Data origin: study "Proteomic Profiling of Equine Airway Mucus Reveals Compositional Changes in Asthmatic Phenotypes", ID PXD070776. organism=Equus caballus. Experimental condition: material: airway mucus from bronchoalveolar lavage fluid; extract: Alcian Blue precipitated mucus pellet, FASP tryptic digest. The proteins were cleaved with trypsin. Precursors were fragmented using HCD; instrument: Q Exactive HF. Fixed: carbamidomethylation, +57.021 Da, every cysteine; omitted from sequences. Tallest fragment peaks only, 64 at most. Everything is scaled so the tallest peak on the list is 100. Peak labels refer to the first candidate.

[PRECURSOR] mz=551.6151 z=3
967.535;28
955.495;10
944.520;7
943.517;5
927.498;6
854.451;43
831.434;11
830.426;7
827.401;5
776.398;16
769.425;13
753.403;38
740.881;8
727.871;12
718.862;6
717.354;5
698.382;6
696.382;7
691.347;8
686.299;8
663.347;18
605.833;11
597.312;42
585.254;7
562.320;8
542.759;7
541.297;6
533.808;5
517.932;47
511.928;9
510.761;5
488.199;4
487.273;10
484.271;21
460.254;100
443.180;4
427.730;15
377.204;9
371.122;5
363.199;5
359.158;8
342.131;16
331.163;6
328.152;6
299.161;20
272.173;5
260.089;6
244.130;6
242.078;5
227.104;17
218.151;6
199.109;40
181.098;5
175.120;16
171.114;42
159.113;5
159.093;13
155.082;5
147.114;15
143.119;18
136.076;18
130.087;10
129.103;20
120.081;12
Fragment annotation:
171.114  a2+
175.120  y1+
181.098  b2-H2O+
199.109  b2+
227.104  PE internal
242.078  DSG-H2O internal
244.130  SGV internal
260.089  DSG internal
299.161  y5++
328.152  b3+
342.131  PED internal
359.158  DSGV internal
363.199  y3+
377.204  y7++
427.730  y8++
443.180  b4+
460.254  y4+
484.271  y9++
517.932  y15+++
533.808  y10++
562.320  y11++
585.254  PEDSGV internal
597.312  y5+
605.833  y12++
663.347  y13++
686.299  b7+
696.382  y6+
718.862  y14-H2O++
727.871  y14++
753.403  y7+
776.398  y15++
854.451  y8+
967.535  y9+
Top hit: TPEDSGVLTGVHPSTR [high]
Molecular formula: C69H113N21O26 | Calculated monoisotopic mass: 1651.8166 Da | Explained intensity: 70% | Bond coverage: 14 of 15 | Residues whose order the peaks leave open: S14-T15